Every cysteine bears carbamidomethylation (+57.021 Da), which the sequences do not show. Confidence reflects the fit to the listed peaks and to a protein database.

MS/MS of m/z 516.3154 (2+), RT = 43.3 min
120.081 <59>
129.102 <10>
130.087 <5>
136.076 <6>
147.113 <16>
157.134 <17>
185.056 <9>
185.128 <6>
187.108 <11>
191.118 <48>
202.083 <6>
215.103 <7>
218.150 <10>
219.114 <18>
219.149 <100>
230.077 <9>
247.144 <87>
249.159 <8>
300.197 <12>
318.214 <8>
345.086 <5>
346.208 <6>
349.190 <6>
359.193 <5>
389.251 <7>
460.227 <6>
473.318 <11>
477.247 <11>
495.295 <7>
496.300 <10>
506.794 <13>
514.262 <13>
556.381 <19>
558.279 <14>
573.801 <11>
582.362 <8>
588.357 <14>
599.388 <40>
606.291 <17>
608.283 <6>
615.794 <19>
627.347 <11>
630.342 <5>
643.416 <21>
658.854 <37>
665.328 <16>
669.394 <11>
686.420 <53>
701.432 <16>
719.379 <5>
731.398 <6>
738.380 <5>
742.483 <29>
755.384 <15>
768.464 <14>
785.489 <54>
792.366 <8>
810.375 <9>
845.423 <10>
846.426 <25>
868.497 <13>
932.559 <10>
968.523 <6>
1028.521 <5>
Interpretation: VFVSPLAK[Carbamyl]K
Certainty: highly likely
Mods: carbamylation on K8 | Cleavages seen: 7 of 8 | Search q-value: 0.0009 | From protein: Dihydrolipoyllysine-residue acetyltransferase component of pyruvate dehydrogenase complex, mitochondrial (Dlat, Q8BMF4) | Residues: 350-358 | Measured neutral mass: 1030.616 Da | Order taken from the database: P5-L6
Annotation:
  120.08 imm(F)
  129.10 y1-H2O+
  130.09 y1-NH3+
  147.11 y1+
  157.13 int(LA-CO)
  185.13 int(LA)
  187.11 int(VS)
  219.15 a2+
  247.14 b2+
  300.20 y5++
  318.21 y2+
  389.25 y3+
  582.36 y5-NH3+
  599.39 y5+
  669.39 y6-NH3+
  686.42 y6+
  768.46 y7-NH3+
  785.49 y7+
  868.50 b8-NH3+
  932.56 y8+

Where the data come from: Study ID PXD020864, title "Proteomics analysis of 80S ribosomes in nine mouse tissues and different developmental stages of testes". The sample was sourced from Mus musculus. Sample conditions: material: kidney; time: adult; extract: 80S ribosome (monosome) proteins. Protein digestion was performed with trypsin. Precursors were fragmented using HCD; instrument: Orbitrap Fusion Lumos.